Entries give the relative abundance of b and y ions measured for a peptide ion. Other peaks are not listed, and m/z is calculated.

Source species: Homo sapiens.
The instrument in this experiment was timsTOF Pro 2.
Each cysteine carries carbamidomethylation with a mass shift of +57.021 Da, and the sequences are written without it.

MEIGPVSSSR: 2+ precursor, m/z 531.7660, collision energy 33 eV
```
m_z = 374.174 h = 947 id = b3
m_z = 436.215 h = 545 id = y4
m_z = 535.283 h = 739 id = y5
m_z = 632.336 h = 623 id = y6
m_z = 689.358 h = 921 id = y7
m_z = 801.381 h = 960 id = b8
m_z = 802.442 h = 999 id = y8
m_z = 931.484 h = 973 id = y9
```

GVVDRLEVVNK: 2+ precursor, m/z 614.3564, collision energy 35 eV
```
m_z = 360.224 h = 595 id = y3
m_z = 371.193 h = 375 id = b4
m_z = 459.293 h = 382 id = y4
m_z = 527.294 h = 617 id = b5
m_z = 769.420 h = 632 id = b7
m_z = 857.520 h = 382 id = y7
m_z = 868.489 h = 720 id = b8
m_z = 967.557 h = 999 id = b9
m_z = 1071.616 h = 404 id = y9
m_z = 1081.600 h = 507 id = b10
```

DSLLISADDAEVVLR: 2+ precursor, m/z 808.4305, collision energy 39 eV
```
m_z = 316.150 h = 999 id = b3
m_z = 387.271 h = 390 id = y3
m_z = 429.234 h = 991 id = b4
m_z = 486.340 h = 585 id = y4
m_z = 542.318 h = 260 id = b5
m_z = 615.382 h = 885 id = y5
m_z = 629.350 h = 235 id = b6
m_z = 686.420 h = 536 id = y6
m_z = 801.446 h = 601 id = y7
m_z = 916.473 h = 690 id = y8
m_z = 987.511 h = 536 id = y9
m_z = 1074.543 h = 828 id = y10
m_z = 1130.521 h = 260 id = b11
m_z = 1187.627 h = 528 id = y11
m_z = 1300.711 h = 487 id = y12
```

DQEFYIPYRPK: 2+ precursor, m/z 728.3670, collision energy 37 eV
```
m_z = 373.135 h = 567 id = b3
m_z = 520.204 h = 382 id = b4
m_z = 563.330 h = 999 id = y4
m_z = 660.383 h = 863 id = y5
m_z = 683.267 h = 752 id = b5
m_z = 773.467 h = 567 id = y6
m_z = 796.351 h = 160 id = b6
m_z = 936.530 h = 801 id = y7
m_z = 1083.599 h = 888 id = y8
m_z = 1212.641 h = 148 id = y9
```

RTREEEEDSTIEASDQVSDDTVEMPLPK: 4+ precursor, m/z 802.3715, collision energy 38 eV
```
m_z = 244.166 h = 551 id = y2
m_z = 454.302 h = 878 id = y4
m_z = 523.231 h = 924 id = b8^2
m_z = 543.300 h = 373 id = b4
m_z = 585.343 h = 663 id = y5
m_z = 617.271 h = 896 id = b10^2
m_z = 673.813 h = 878 id = b11^2
m_z = 714.385 h = 514 id = y6
m_z = 738.334 h = 999 id = b12^2
m_z = 773.853 h = 635 id = b13^2
m_z = 813.454 h = 514 id = y7
m_z = 874.882 h = 420 id = b15^2
m_z = 914.502 h = 383 id = y8
m_z = 938.911 h = 635 id = b16^2
m_z = 988.446 h = 551 id = b17^2
m_z = 1029.529 h = 681 id = y9
m_z = 1031.962 h = 691 id = b18^2
m_z = 1089.475 h = 607 id = b19^2
m_z = 1203.547 h = 233 id = y22^2
m_z = 1231.588 h = 252 id = y11
m_z = 1330.656 h = 560 id = y12
m_z = 1377.088 h = 495 id = b24^2
```

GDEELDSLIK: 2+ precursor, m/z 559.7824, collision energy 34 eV
```
m_z = 260.197 h = 549 id = y2
m_z = 302.098 h = 227 id = b3
m_z = 373.281 h = 215 id = y3
m_z = 460.313 h = 339 id = y4
m_z = 575.340 h = 644 id = y5
m_z = 688.424 h = 999 id = y6
m_z = 746.284 h = 186 id = b7
m_z = 817.467 h = 272 id = y7
m_z = 946.509 h = 202 id = y8
```